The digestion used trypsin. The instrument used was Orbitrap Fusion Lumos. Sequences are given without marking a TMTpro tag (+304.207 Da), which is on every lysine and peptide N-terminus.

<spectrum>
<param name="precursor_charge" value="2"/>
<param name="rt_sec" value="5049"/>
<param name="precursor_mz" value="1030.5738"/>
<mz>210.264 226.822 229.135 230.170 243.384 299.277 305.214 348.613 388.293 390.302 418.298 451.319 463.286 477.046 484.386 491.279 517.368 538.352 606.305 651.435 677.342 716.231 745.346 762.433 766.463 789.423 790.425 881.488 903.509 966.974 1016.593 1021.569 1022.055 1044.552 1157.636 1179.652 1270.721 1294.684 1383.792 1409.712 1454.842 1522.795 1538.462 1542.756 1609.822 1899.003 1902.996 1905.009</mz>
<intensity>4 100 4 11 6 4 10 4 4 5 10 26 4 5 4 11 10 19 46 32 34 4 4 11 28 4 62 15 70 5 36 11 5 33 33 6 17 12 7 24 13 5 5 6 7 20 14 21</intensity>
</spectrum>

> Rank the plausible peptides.
GEDALIIYDDLSK
Chance of being right: 99%

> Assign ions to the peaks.
451.319: y1
538.352: y2
651.435: y3
766.463: y4
881.488: y5
1044.552: y6
1157.636: y7
1270.721: y8
1383.792: y9
1454.842: y10
491.279: b2
606.305: b3
677.342: b4
790.425: b5
903.509: b6
1016.593: b7
1179.652: b8
1294.684: b9
1409.712: b10
1522.795: b11
1609.822: b12
463.286: a2
762.433: a5
1021.569: p-H2O++
1022.055: p-NH3++
305.214: intact tag